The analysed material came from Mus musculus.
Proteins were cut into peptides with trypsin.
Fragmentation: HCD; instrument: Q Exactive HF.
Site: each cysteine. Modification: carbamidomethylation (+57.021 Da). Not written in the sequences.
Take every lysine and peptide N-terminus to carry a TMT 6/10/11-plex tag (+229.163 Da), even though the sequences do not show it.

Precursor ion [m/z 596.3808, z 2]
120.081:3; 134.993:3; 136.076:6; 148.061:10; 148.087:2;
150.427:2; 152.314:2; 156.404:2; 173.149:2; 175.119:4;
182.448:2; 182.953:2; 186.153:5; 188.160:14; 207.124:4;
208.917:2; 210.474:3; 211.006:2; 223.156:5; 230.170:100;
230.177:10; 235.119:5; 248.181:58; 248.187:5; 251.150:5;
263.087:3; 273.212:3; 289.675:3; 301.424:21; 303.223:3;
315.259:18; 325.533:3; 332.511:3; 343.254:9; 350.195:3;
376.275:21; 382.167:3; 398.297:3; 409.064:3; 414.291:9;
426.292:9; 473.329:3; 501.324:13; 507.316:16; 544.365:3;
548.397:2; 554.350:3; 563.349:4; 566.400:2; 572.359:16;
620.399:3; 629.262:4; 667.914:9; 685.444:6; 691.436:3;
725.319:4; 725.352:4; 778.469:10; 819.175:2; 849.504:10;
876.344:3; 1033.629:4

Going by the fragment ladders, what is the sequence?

Precursor m/z = 596.3808, charge = 2+, neutral mass = 1190.747 Da.

y ions: C-terminus first, starting mass water plus a proton (19.018):
y1 376.275: +357.257 = K(+229.16)
y2 507.316: +131.041 = M
y3 620.399: +113.083 = L/I
y4 691.436: +71.037 = A
y5 778.469: +87.033 = S
y6 849.504: +71.035 = A
Last y ion to MH+: 342.25 = L/I with the terminal +229.16

The b series is read from the N-terminus and starts from a proton (1.007):
b1 343.254: +342.247 = L/I with the terminal +229.16
b2 414.291: +71.037 = A
b3 501.324: +87.033 = S
b4 572.359: +71.035 = A
b5 685.444: +113.085 = L/I
End of the b ladder to MH+ - H2O: 488.30 = a mass that would fit K(+229.16) + M

This spectrum was matched to IASAIMK, which has a computed mass of 1190.746 Da. The ladders do not distinguish L from I.

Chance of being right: 0.99
Ions assigned: whole tag at 230.170, a_1 at 315.259, b_1 at 343.254, y_1 at 376.275, b_2 at 414.291, a_3 at 473.329, b_3 at 501.324, y_2 at 507.316, a_4 at 544.365, b_4-H2O at 554.350, b_4 at 572.359, y_3 at 620.399, b_5 at 685.444, y_4 at 691.436, y_5 at 778.469, y_6 at 849.504